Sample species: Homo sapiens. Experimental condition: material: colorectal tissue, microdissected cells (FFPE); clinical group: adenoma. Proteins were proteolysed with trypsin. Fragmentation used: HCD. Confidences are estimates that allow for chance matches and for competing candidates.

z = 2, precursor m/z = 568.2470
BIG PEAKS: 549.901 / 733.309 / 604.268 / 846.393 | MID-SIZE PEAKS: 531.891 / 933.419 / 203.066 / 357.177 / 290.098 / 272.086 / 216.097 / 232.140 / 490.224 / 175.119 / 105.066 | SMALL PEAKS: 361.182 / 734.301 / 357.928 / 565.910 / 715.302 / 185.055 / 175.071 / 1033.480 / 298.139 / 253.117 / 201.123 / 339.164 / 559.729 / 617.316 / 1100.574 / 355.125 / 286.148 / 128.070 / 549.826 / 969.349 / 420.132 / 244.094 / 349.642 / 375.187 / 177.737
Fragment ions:
175.12 → y1 +R
232.14 → y2 +G
361.18 → y3 +E
490.22 → y4 +E
604.27 → y5 +N
733.31 → y6 +E
846.39 → y7 +L
933.42 → y8 +S
203.07 → b2 +SN[Deamidated]
290.10 → b3 +S
715.30 → y6-H2O
185.06 → b2-H2O
272.09 → b3-H2O
175.07 → a2
559.73 → parent-NH3^2
201.12 → int. SL
216.10 → int. EN-CO
244.09 → int. EN
339.16 → int. LEN-H2O
357.18 → int. LEN
Potential peptides:
1. SN[Deamidated]SLENEEGR | 99%
Molecular formula: C43H70N14O22 | Monoisotopic mass: 1134.4789 Da | Error: +0.5 ppm | Matched intensity: 62% | Bonds covered: 8 of 9 | From protein: Trafficking protein particle complex subunit 8 (TRAPPC8, Q9Y2L5) | Taxon: Homo sapiens | Stretches of unproven order: S1-N2